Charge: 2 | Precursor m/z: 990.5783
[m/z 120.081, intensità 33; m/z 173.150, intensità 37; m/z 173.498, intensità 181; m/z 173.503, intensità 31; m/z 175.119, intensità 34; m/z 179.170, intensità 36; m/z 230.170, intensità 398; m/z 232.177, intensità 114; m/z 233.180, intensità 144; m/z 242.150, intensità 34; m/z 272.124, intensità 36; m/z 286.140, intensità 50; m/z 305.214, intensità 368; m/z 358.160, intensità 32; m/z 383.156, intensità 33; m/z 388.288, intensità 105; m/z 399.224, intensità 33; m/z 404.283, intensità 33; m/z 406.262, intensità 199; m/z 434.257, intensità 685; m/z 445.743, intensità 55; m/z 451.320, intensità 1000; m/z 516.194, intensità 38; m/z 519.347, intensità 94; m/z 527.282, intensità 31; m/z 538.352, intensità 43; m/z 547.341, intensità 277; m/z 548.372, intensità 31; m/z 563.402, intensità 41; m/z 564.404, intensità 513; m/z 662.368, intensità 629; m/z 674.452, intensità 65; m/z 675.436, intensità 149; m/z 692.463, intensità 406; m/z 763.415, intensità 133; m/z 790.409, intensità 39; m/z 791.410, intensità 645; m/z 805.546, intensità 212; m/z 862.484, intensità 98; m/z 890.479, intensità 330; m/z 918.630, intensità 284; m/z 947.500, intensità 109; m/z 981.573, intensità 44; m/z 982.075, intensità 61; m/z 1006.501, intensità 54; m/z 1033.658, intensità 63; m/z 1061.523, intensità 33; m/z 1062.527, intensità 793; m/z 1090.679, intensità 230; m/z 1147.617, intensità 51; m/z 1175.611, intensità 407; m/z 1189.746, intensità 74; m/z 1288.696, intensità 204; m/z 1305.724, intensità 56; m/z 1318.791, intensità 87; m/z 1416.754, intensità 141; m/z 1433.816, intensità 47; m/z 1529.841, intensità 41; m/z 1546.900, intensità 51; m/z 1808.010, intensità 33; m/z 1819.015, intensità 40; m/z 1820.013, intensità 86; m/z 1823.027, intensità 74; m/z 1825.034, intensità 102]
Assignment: [TMTpro]-EIDEVGDLLQLK[TMTpro] (prob. 0.99)
Mods: a TMTpro tag on the N-terminus and a TMTpro tag on K12; Monoisotopic mass: 1979.1436 Da; Bonds covered: 11 of 11; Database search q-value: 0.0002; Source protein: Serine palmitoyltransferase 2 (Sptlc2, Q3B7D2); Position in protein: 525-536; Taxon: Rattus norvegicus; Neutral mass: 1979.142 Da; Residues whose order the peaks leave open: none
Peaks accounted for: internal LQ (242.150), internal VGD (272.124), internal EVG (286.140), whole tag (305.214), internal IDE (358.160), internal GDLL (399.224), a1+ (406.262), b1+ (434.257), y1+ (451.320), a2+ (519.347), b2+ (547.341), y2+ (564.404), b3+ (662.368), y3-H2O+ (674.452), y3-NH3+ (675.436), y3+ (692.463), a4+ (763.415), b4+ (791.410), y4+ (805.546), a5+ (862.484), b5+ (890.479), y5+ (918.630), b6+ (947.500), precursor-H2O++ (981.573), precursor-NH3++ (982.075), y6+ (1033.658), b7+ (1062.527), y7+ (1090.679), a8+ (1147.617), b8+ (1175.611), y8+ (1189.746), b9+ (1288.696), y9+ (1318.791), b10+ (1416.754), y10+ (1433.816), b11+ (1529.841), y11+ (1546.900)

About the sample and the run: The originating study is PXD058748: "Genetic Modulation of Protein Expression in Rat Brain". Species of origin: Rattus norvegicus. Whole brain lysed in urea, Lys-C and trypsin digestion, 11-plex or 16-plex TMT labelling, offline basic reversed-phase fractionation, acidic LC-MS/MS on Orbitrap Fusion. Recorded for this sample: material: whole brain. Digestion was done with trypsin. MS2 spectra: HCD, acquired on Orbitrap Fusion.